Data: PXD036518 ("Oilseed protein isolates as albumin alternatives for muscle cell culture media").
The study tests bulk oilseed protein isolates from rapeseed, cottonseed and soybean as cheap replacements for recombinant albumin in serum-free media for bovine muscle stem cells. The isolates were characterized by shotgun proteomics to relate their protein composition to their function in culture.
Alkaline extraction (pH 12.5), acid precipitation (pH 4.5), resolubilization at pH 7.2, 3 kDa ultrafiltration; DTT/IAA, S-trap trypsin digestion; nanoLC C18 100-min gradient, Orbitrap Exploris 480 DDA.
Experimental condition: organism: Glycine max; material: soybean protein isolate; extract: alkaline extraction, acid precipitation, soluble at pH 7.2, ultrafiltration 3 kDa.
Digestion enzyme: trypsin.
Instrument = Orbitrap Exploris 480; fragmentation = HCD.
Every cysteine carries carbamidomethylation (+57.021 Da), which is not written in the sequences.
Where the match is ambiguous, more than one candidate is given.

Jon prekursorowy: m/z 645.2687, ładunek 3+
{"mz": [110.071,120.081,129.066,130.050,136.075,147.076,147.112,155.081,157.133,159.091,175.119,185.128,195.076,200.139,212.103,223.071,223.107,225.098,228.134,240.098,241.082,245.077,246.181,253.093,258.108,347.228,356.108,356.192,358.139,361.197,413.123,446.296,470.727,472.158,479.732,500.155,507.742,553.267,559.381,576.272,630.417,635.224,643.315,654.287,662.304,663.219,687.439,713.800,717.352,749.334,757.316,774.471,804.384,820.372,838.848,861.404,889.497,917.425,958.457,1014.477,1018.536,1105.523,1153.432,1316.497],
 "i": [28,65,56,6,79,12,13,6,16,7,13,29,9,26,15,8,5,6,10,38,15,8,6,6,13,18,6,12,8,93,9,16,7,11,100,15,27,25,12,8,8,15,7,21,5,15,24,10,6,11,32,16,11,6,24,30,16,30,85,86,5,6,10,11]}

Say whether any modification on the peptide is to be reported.
The answer is no.

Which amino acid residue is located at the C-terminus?
That is arginine (R).

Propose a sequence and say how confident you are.
EQYSCDHPPASWDWR - 99%

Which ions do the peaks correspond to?
110.071 = imm(H); 136.075 = imm(Y); 159.091 = imm(W); 175.119 = y1; 240.098 = b2-H2O; 241.082 = b2-NH3; 258.108 = b2; 361.197 = y2; 413.123 = internal CDH; 500.155 = internal SCDH; 507.742 = y8^2+; 576.272 = y9^2+; 654.287 = internal PPASWD; 662.304 = y4; 713.800 = y11^2+; 749.334 = y5; 757.316 = y12^2+; 820.372 = y6; 838.848 = y13^2+; 917.425 = y7; 1014.477 = y8
Further peaks fit a co-eluting peptide: NLQGENEEEDSGAIVTVK [z=3] - 147.112 = y1; 228.134 = b2; 246.181 = y2; 347.228 = y3; 356.192 = b3; 446.296 = y4; 559.381 = y5; 630.417 = y6; 687.439 = y7; 774.471 = y8; 889.497 = y9; 1018.536 = y10